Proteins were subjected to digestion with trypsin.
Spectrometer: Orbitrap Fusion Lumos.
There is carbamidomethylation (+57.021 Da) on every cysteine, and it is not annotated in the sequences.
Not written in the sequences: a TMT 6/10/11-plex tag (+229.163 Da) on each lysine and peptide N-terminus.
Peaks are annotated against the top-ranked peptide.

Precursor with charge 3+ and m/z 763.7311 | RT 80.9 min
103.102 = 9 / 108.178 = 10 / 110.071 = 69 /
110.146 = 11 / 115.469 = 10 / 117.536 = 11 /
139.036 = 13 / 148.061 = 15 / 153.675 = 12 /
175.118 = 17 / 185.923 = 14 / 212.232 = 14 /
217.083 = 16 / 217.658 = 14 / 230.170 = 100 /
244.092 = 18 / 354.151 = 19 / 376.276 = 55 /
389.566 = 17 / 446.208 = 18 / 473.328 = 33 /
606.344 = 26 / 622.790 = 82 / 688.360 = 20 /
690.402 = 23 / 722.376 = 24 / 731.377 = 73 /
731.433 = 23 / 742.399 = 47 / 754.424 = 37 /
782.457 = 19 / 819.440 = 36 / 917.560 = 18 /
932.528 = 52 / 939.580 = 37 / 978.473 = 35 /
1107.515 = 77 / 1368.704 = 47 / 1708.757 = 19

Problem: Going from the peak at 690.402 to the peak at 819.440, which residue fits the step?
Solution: Spacing 129.038 -> glutamate (E), residue mass 129.043.

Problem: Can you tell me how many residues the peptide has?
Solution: It has 15 residues.

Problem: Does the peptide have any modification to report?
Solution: None to report.

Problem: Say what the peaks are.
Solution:
376.276,y1 +K
690.402,y4 +AEN
819.440,y5 +E
932.528,y6 +L
606.344,b3 +NYV
978.473,b6 +NEE
1107.515,b7 +E
622.790,b8^2 +H
110.071,immonium H
230.170,tag ion

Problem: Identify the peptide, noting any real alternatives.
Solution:
  NYVNEEEHILEAENK - 99%

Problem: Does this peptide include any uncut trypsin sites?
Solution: No missed sites.

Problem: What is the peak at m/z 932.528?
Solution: mz=932.528; ion=y6; description=the last 6 residues (LEAENK), charge 1+

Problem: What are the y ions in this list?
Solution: y1, y4, y5 and y6.